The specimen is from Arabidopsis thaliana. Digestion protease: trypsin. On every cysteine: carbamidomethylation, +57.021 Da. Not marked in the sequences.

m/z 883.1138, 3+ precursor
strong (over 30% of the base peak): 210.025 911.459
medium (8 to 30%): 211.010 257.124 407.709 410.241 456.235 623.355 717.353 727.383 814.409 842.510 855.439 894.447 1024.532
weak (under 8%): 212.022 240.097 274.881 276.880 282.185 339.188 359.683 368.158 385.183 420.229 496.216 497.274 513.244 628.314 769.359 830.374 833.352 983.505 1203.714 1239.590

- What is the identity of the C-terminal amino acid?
  It is arginine (R).

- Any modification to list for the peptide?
  Negative.

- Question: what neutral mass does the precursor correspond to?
  2646.320 Da, where the mass equals 3 times (m/z − 1.00728).

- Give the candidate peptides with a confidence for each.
  1) PAIQSMVQQQQQQQLPPPQSETR (very high, 99%)

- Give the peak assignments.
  {"internal QQ": 257.124, "b3": 282.185, "internal QQQ": 385.183, "y7 2+": 407.709, "b4": 410.241, "y8 2+": 456.235, "b5": 497.274, "internal QQQQ": 513.244, "b6": 628.314, "y6": 717.353, "b7": 727.383, "y7": 814.409, "b8": 855.439, "y8-NH3": 894.447, "y8": 911.459, "b9": 983.505, "y9": 1024.532}

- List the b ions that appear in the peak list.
  b3, b4, b5, b6, b7, b8 and b9.

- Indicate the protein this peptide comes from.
  UTP:RNA uridylyltransferase 1 (URT1, O64642), residues 131 to 153 (shared; other genes: 2).